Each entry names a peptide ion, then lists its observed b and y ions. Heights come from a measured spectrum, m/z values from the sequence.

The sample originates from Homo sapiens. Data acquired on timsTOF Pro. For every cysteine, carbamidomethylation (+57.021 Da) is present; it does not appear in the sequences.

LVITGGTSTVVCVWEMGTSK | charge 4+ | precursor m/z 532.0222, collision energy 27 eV
'213.1598': 719 b2
'262.1309': 414 y5^2
'392.2140': 779 y4
'484.3130': 440 b5
'821.3842': 215 y15^2
'900.4188': 999 y17^2
'937.4448': 322 y8

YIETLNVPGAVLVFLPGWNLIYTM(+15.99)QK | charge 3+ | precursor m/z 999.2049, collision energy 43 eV
'277.1547': 353 b2
'406.1973': 374 b3
'422.2068': 358 y3
'507.2449': 48 b4
'523.2545': 465 y4
'620.3290': 411 b5
'683.8448': 775 y11^2
'686.3178': 422 y5
'740.3868': 999 y12^2
'799.4019': 454 y6
'833.4404': 112 b7
'912.4859': 171 y7
'1026.5288': 198 y8
'1058.5516': 219 b10
'1157.6201': 320 b11
'1212.6082': 240 y9
'1366.6824': 160 y11
'1369.7726': 278 b13
'1629.9250': 107 b15

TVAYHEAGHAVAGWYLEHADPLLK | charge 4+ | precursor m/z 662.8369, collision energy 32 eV
'260.1969': 439 y2
'272.1605': 999 b3
'397.2320': 415 y7^2
'415.1956': 323 b8^2
'461.7533': 521 y8^2
'470.3337': 212 y4
'483.7250': 468 b9^2
'518.2953': 719 y9^2
'519.2436': 319 b10^2
'572.2827': 647 b5
'585.3607': 796 y5
'604.2964': 507 b12^2
'632.8071': 599 b13^2
'656.3978': 459 y6
'701.3253': 473 b6
'721.3774': 835 y12^2
'756.8959': 328 y13^2
'793.4567': 434 y7
'806.4301': 241 y14^2
'807.3784': 43 b15^2
'829.3839': 314 b8
'841.9487': 222 y15^2
'922.4993': 343 y8
'938.9889': 294 y17^2
'966.4428': 319 b9
'996.9712': 444 b18^2
'1035.5834': 579 y9
'1039.0287': 425 y19^2
'1136.5483': 246 b11
'1264.6069': 227 b13